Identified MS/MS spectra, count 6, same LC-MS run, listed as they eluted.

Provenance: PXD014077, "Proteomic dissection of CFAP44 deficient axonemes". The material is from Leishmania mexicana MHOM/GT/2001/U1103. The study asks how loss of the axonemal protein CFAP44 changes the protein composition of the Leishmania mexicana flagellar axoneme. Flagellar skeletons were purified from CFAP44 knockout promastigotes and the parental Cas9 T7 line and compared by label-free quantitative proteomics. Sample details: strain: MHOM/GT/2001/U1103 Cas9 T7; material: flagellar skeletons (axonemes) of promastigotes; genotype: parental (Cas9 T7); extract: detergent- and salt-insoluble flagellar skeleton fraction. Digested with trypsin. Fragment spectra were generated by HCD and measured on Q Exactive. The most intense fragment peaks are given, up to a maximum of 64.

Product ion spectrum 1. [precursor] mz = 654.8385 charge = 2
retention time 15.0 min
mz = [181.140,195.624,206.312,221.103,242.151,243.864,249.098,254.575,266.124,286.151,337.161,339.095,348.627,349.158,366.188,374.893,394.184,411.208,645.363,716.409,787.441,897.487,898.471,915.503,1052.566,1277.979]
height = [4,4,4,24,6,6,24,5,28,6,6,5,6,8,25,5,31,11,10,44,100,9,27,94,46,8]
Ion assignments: y5+ = 645.36, y6+ +A = 716.41, y7+ +A = 787.44, y8+ +Q = 915.50, y9+ +H = 1052.57, b4+ = 394.18, y2-NH3+ = 286.15, y8-H2O+ = 897.49, y8-NH3+ = 898.47, a4+ = 366.19, int. QL = 242.15, int. QH = 266.12, int. AQH = 337.16
Best match: GAQHQAATQLQR
Chance of being right: 0.90
Modifications: none | Molecular formula: C53H89N21O18 | Theoretical neutral mass: 1307.6694 Da | Precursor neutral mass: 1307.662 Da | Residues the ladder does not order: G1-Q3, T8-R12

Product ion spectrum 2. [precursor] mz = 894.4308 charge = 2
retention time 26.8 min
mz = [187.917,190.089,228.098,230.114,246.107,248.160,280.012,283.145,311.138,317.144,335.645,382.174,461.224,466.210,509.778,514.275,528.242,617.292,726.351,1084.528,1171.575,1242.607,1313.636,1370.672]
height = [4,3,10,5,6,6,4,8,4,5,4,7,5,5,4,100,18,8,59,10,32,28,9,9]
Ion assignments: y5+ = 514.28, y7+ +PD = 726.35, y11+ = 1084.53, y12+ +S = 1171.58, y13+ +A = 1242.61, y14+ +A = 1313.64, y15+ +G = 1370.67, b3+ +SSA = 246.11, b4+ +A = 317.14, b8+ = 617.29, b3-H2O+ = 228.10, b7-H2O+ = 528.24, int. SAA = 230.11
Best match: SSAATGAASSSALPDGPGQR
Chance of being right: 0.90
Modifications: none | Molecular formula: C71H118N24O30 | Theoretical neutral mass: 1786.8446 Da | Precursor neutral mass: 1786.847 Da | Residues the ladder does not order: S1-A3, S10-L13, P14-D15, G16-R20

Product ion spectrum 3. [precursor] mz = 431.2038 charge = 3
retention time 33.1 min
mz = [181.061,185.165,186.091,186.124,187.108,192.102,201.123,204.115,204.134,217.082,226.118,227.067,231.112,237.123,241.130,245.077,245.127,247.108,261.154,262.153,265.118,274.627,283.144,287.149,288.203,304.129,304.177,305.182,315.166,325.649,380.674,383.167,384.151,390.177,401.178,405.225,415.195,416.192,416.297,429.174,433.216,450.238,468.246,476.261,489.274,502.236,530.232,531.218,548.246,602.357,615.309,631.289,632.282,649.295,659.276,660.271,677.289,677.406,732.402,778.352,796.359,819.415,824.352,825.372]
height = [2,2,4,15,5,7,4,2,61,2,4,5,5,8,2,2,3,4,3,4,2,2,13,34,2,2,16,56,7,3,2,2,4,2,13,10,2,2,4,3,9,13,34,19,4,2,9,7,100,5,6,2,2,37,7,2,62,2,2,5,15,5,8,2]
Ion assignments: y2+ +GK = 204.13, y3+ +T = 305.18, y4+ +Y = 468.25, y5+ +F = 615.31, b2+ +FR = 304.18, b3+ +E = 433.22, b4+ +D = 548.25, b4++ = 274.63, b5+ +E = 677.29, b6+ +F = 824.35, y2-H2O+ = 186.12, y2-NH3+ = 187.11, y4-H2O+ = 450.24, b2-NH3+ = 287.15, b3-NH3+ = 416.19, b4-H2O+ = 530.23, b4-NH3+ = 531.22, b5-H2O+ = 659.28, a3+ = 405.23, a5+ = 649.30, a6+ = 796.36, int. ED-CO = 217.08, int. ED-H2O = 227.07, int. YT-CO = 237.12, int. ED = 245.08, int. YT-H2O = 247.11, int. YT = 265.12, int. RED-H2O = 383.17, int. RED = 401.18
Best match: FREDEFYTGK
Chance of being right: 0.99
Modifications: none | Molecular formula: C59H82N14O19 | Theoretical neutral mass: 1290.5881 Da | Precursor neutral mass: 1290.590 Da | Residues the ladder does not order: F1-R2, G9-K10

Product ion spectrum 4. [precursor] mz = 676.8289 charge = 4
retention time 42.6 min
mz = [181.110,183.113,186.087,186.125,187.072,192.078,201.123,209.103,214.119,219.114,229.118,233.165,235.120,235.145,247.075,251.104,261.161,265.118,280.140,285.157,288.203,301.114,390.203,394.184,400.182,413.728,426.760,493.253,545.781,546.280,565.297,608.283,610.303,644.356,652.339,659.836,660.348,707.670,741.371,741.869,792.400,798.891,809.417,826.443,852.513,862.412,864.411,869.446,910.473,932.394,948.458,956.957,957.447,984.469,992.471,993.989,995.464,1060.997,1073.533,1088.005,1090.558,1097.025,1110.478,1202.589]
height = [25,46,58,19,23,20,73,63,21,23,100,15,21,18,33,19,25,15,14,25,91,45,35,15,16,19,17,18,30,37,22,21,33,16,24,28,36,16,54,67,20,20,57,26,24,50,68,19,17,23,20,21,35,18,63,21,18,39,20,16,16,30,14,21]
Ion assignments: y6+ = 826.44, y6++ = 413.73, y8+ +YT = 1090.56, y8++ = 545.78, y9++ +E = 610.30, y10++ +V = 659.84, y11++ +Y = 741.37, y12++ +D = 798.89, y15++ +NTT = 956.96, y16++ +A = 992.47, y17++ +H = 1061.00, y17+++ = 707.67, y22+++ = 864.41, b2+ +LD = 229.12, b8+ = 792.40, y4-NH3+ = 565.30, y6-NH3+ = 809.42, y7-NH3+ = 910.47, y8-NH3+ = 1073.53, y9-NH3+ = 1202.59, y18-NH3++ = 1088.01, a2+ = 201.12, int. AH-CO = 181.11, int. AN = 186.09, int. NV-CO = 186.13, int. DA = 187.07, int. AH = 209.10, int. NV = 214.12, int. YT = 265.12, int. AHA = 280.14, int. ANV = 285.16, int. DAN = 301.11, int. AHAN = 394.18, int. DANV = 400.18, y8++ isotope = 546.28, y11++ isotope = 741.87
Best match: LDANVAHANTTDYVEYTPFNHRR
Chance of being right: 0.99
Modifications: none | Molecular formula: C118H174N36O38 | Theoretical neutral mass: 2703.2790 Da | Precursor neutral mass: 2703.286 Da | Residues the ladder does not order: A3-A6, N9-T11, Y16-T17, P18-R23

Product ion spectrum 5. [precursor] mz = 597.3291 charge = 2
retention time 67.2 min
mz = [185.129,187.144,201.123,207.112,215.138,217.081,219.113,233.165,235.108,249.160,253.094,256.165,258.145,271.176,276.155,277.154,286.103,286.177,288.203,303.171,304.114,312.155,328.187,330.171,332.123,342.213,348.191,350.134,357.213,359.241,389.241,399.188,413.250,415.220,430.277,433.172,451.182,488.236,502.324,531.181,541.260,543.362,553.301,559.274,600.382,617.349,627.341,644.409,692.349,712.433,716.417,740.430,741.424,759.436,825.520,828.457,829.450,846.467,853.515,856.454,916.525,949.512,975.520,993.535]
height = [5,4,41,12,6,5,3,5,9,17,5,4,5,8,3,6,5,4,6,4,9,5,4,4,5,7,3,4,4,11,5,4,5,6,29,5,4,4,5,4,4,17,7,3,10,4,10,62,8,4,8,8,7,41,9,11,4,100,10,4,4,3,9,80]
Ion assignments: y2+ +IR = 288.20, y3+ +A = 359.24, y4+ +A = 430.28, y5+ +L = 543.36, y6+ +T = 644.41, y7+ +D = 759.44, y8+ +S = 846.47, y9+ +F = 993.54, b2+ +SL = 201.12, b3+ +F = 348.19, y2-NH3+ = 271.18, y3-NH3+ = 342.21, y4-NH3+ = 413.25, y7-H2O+ = 741.42, y8-H2O+ = 828.46, y8-NH3++ = 415.22, y9-H2O+ = 975.52, int. LA = 185.13, int. TL-CO = 187.14, int. FS-CO = 207.11, int. TL = 215.14, int. DT = 217.08, int. FS = 235.11, int. LAA = 256.17, int. SDT-H2O = 286.10, int. TLA = 286.18, int. SDT = 304.11, int. FSD-H2O = 332.12, int. FSD = 350.13, int. TLAA = 357.21, int. FSDT = 451.18
Best match: SLFSDTLAAIR
Chance of being right: 0.99
Modifications: none | Molecular formula: C53H88N14O17 | Theoretical neutral mass: 1192.6452 Da | Precursor neutral mass: 1192.644 Da | Residues the ladder does not order: S1-L2, I10-R11

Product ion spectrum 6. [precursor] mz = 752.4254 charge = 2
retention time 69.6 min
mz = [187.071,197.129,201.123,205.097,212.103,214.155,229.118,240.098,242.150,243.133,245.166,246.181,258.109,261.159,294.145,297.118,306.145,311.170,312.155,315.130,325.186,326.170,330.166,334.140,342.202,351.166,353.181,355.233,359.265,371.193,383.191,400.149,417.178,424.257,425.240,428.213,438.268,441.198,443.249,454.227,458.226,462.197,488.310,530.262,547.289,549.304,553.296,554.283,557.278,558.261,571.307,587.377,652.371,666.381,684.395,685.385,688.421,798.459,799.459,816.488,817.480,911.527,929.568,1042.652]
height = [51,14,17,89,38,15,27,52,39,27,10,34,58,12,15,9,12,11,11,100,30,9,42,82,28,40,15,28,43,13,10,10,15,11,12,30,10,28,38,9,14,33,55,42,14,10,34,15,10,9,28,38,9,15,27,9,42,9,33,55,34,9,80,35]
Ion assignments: y2+ +VK = 246.18, y3+ +L = 359.27, y4+ +E = 488.31, y5+ +V = 587.38, y6+ +T = 688.42, y7+ +Q = 816.49, y8+ +L = 929.57, y9+ +L = 1042.65, b2+ +FG = 205.10, b3+ +E = 334.14, b4+ +Q = 462.20, y7-NH3+ = 799.46, b5-H2O+ = 557.28, b5-NH3+ = 558.26, a3+ = 306.15, int. GEQ-H2O = 297.12, int. TVE-H2O = 312.16, int. GEQ = 315.13, int. TVE = 330.17, int. VEL = 342.20, int. EQL-H2O = 353.18, int. QLL = 355.23, int. EQL = 371.19, int. GEQL = 428.21, int. TVEL = 443.25, int. QTVE = 458.23
Best match: FGEQLLQTVELVK
Chance of being right: 0.99
Modifications: none | Molecular formula: C69H114N16O21 | Theoretical neutral mass: 1502.8344 Da | Precursor neutral mass: 1502.836 Da | Residues the ladder does not order: F1-G2, V12-K13